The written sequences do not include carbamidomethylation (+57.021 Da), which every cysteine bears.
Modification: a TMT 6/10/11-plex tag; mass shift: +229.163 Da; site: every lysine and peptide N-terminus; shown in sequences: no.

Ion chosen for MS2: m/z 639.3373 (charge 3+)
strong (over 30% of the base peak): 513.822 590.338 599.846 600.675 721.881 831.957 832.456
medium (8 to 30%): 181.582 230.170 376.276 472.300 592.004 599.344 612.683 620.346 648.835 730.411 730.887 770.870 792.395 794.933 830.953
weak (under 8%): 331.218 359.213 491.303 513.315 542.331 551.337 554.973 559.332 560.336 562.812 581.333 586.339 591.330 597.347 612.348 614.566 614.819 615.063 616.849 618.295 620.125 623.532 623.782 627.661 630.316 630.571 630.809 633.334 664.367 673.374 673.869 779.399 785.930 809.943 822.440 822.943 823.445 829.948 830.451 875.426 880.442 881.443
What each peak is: y1 +K at 376.276; y2 +D at 491.303; y3 +E at 620.346; y5 +GD at 792.395; y9^2+ at 779.399; b1 +E at 359.213; b2 +I at 472.300; b3 +N at 586.339; b5^2+ +KT(ph) at 562.812; b7^2+ +GD at 648.835; b9^2+ +ED at 770.870; y6-98 at 875.426; y7-98^2+ at 616.849; y8-98^2+ at 673.869; y9-98^2+ at 730.411; b5-98^2+ at 513.822; b6-98^2+ at 542.331; b7-98^2+ at 599.846; b8-98^2+ at 664.367; b9-98^2+ at 721.881; a1 at 331.218; parent-18^3+ at 633.334; whole tag at 230.170
ID: EINKT(ph)GDEDK [99%]
Formula: C70[13C]12H138N16[15N]3O30P; Theoretical neutral mass: 1914.9908 Da; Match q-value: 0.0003; Residues whose order the peaks leave open: K4-T5, G6-D7

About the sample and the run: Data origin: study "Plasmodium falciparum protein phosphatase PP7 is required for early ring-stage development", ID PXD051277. This one is from Plasmodium falciparum 3D7. Recorded for this sample: strain: 3D7 DiCre PP7-HA:loxP; material: schizonts (saponin-lysed parasite pellet); medium: RPMI 1640 with Albumax II in human erythrocytes; extract: SMOAC phosphopeptide enrichment, basic reversed-phase fractionation; tmt channels: vehicle (DMSO) vs rapamycin-induced PP7 disruption, 5 each; fraction: fraction 4. Proteins were subjected to digestion with trypsin. Instrument used: Orbitrap Eclipse. Fragmentation used: CID.